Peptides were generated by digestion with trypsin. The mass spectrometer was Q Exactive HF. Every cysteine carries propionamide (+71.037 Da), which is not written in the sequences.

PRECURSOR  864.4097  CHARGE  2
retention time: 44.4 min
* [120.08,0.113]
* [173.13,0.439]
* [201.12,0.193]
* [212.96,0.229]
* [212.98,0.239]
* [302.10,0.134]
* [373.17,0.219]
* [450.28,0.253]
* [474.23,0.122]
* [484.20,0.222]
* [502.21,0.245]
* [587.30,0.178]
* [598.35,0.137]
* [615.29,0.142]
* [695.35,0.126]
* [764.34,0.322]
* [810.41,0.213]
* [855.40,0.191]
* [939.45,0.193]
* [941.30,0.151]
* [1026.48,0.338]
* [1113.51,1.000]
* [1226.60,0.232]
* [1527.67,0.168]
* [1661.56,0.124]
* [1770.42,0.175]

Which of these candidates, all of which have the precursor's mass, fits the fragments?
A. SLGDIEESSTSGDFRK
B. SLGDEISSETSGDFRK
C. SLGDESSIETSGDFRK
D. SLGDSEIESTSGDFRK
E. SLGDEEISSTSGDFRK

B, peptide SLGDEISSETSGDFRK. Match counts for b and y ions: 8 for A, 12 for B, 9 for C, 7 for D and 8 for E.

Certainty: 0.99
What each peak is: immonium F 120.08 | a2 173.13 | b2 201.12 | int GDE 302.10 | b4 373.17 | y3 450.28 | b5-H2O 484.20 | b5 502.21 | a6 587.30 | b6 615.29 | y14 2+ 764.34 | y7 810.41 | prec-H2O 2+ 855.40 | y8 939.45 | y9 1026.48 | y10 1113.51 | y11 1226.60 | y14 1527.67